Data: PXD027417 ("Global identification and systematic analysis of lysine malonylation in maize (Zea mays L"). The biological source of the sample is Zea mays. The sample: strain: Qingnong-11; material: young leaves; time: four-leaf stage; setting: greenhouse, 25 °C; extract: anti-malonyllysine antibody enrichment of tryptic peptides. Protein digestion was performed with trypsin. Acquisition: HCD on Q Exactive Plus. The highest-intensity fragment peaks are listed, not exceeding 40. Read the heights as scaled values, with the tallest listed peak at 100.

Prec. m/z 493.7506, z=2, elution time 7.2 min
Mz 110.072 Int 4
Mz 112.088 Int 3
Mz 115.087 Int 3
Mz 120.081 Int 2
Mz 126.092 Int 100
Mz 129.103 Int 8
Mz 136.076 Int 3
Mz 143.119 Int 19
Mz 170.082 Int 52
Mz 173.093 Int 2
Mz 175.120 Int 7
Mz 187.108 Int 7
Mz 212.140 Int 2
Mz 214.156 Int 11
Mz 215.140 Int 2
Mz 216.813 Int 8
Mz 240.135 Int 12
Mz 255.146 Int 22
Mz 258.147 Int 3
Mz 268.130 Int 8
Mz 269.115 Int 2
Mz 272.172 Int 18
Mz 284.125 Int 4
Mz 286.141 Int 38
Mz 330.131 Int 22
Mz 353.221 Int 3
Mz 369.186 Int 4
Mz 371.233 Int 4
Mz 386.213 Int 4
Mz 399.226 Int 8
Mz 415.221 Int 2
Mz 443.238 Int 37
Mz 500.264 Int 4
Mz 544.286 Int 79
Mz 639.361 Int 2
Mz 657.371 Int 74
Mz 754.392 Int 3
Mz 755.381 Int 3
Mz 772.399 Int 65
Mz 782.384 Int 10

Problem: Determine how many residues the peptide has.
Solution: It has 8 residues.

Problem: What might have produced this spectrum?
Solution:
1. K(mal)DITGNPR | 0.99

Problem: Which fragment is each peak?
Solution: 112.088 [Imm-R-NH3] | 175.120 [y1] | 187.108 [a1] | 215.140 [internal IT] | 255.146 [y2-NH3] | 272.172 [y2] | 330.131 [b2] | 369.186 [y3-NH3] | 386.213 [y3] | 415.221 [a3] | 443.238 [y4] | 544.286 [y5] | 639.361 [y6-H2O] | 657.371 [y6] | 754.392 [y7-H2O] | 772.399 [y7]

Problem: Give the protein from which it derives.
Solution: Heat shock cognate 70 kDa protein 2 (B6U1E4), residues 257 to 264 (not unique: other genes encoding it, 12).